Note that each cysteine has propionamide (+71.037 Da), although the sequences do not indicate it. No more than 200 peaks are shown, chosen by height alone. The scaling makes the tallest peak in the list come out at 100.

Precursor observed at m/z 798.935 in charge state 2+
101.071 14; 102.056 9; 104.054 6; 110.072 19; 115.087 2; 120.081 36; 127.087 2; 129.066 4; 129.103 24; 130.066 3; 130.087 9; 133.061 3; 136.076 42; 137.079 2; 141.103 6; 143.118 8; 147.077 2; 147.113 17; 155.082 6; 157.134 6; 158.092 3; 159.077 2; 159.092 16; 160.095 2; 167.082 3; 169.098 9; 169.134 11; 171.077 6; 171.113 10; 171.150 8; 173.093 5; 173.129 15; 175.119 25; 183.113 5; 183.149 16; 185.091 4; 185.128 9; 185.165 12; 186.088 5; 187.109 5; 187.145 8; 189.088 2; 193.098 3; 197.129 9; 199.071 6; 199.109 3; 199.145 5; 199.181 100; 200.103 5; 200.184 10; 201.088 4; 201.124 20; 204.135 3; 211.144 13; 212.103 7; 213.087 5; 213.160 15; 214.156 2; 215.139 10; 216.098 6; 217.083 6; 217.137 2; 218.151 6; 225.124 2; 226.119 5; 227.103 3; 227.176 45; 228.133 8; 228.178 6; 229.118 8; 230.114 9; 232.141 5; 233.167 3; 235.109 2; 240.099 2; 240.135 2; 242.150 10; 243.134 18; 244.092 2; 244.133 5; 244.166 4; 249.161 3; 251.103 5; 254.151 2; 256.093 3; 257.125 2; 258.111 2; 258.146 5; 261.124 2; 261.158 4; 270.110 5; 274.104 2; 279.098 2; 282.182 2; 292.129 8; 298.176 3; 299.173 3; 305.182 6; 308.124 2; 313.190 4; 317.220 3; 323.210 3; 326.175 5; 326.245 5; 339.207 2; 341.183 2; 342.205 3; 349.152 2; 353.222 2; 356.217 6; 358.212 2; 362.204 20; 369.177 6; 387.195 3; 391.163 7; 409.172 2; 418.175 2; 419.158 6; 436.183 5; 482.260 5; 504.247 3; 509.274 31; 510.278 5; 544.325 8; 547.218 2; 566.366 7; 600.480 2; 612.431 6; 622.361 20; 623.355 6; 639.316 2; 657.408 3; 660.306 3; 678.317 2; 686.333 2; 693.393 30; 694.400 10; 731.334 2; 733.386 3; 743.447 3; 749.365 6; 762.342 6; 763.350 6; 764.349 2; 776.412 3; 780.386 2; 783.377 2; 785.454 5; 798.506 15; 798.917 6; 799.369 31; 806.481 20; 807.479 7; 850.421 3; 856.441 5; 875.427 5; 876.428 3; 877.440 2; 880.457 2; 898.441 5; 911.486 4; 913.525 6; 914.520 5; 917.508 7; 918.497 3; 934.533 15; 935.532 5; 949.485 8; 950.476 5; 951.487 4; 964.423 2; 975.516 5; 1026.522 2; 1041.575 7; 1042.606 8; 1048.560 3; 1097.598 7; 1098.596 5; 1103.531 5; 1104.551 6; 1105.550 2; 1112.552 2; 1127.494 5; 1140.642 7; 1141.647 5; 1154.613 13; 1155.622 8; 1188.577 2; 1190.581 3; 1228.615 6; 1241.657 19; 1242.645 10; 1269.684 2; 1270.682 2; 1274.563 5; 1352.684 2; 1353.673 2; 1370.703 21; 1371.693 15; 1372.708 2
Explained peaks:
147.11  y1 +K
218.15  y2 +A
305.18  y3 +S
362.20  y4 +G
509.27  y5 +F
622.36  y6 +L
693.39  y7 +A
806.48  y8 +I
934.53  y9 +Q
1097.60  y10 +Y
1154.61  y11 +G
1241.66  y12 +S
1370.70  y13 +E
227.18  b2 +LI
356.22  b3 +E
975.52  b9
129.10  y1-18
130.09  y1-17
201.12  y2-17
917.51  y9-17
1352.68  y13-18
733.39  y14-18(2+)
482.26  b5-18
199.18  a2
157.13  IA-28 internal
159.08  SA internal
185.13  IA internal
189.09  ES-28 internal
199.07  ES-18 internal
214.16  QI-28 internal
215.14  IE-28 internal
216.10  GSA internal
217.08  ES internal
225.12  IE-18 internal
233.17  LF-28 internal
242.15  QI internal
243.13  IE internal
256.09  ESG-18 internal
261.16  LF internal
274.10  ESG internal
292.13  YQ internal
308.12  SGY internal
313.19  QIA internal
349.15  GYQ internal
436.18  SGYQ internal
101.07  immonium Q
102.06  immonium E
120.08  immonium F
136.08  immonium Y
137.08  immonium Y 13C
200.18  a2 13C
228.18  b2 13C
510.28  y5 13C
694.40  y7 13C
807.48  y8 13C
935.53  y9 13C
1098.60  y10 13C
1155.62  y11 13C
Interpretation: LIESGYQIALFGSAK, very high, 99%
Calculated monoisotopic mass: 1595.8559 Da
Matched intensity: 49%

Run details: Protease for the digest: trypsin. MS instrument: Q Exactive.